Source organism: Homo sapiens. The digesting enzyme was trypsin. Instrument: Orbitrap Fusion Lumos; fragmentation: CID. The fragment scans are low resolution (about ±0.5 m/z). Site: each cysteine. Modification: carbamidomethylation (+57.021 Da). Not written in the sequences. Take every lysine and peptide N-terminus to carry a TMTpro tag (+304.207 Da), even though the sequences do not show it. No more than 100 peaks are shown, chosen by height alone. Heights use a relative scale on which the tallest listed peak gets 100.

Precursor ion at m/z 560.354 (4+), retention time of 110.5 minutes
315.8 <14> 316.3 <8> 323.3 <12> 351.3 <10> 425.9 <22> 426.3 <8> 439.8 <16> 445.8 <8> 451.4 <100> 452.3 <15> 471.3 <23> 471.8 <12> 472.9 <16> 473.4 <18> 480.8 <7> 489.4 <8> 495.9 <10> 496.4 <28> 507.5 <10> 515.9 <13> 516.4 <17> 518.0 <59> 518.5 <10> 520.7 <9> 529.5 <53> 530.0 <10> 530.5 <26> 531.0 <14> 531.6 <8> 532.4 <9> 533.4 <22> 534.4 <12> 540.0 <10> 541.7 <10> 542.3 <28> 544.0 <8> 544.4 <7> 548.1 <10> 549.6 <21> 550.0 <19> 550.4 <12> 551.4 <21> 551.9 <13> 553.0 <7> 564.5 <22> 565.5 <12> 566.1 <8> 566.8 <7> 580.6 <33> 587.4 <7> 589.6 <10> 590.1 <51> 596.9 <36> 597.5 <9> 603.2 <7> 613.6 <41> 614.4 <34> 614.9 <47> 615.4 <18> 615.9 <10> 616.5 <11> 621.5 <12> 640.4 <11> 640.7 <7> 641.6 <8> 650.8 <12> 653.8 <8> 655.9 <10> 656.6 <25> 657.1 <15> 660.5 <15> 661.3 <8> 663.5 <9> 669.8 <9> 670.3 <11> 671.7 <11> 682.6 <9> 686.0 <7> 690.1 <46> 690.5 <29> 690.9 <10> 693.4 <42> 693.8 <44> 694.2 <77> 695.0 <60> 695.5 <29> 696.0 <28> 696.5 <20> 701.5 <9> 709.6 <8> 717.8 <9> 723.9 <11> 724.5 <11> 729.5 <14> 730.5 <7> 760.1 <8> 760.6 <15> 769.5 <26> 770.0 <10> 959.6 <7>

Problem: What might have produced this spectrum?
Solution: KLPIVACFHLK
Confidence in the match: probable

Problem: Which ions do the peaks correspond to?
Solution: y1 at 451.4; y2 at 564.5; y3 at 701.5; y7(2+) at 590.1; y9(2+) at 695.0; b5(2+) at 580.6; b8(2+) at 769.5; b10(3+) at 596.9; a1 at 709.6; y1 M+1 at 452.3

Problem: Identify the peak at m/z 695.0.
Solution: Ion y9(2+) is the peak at m/z 695.0: the last 9 residues (PIVACFHLK), charge 2+.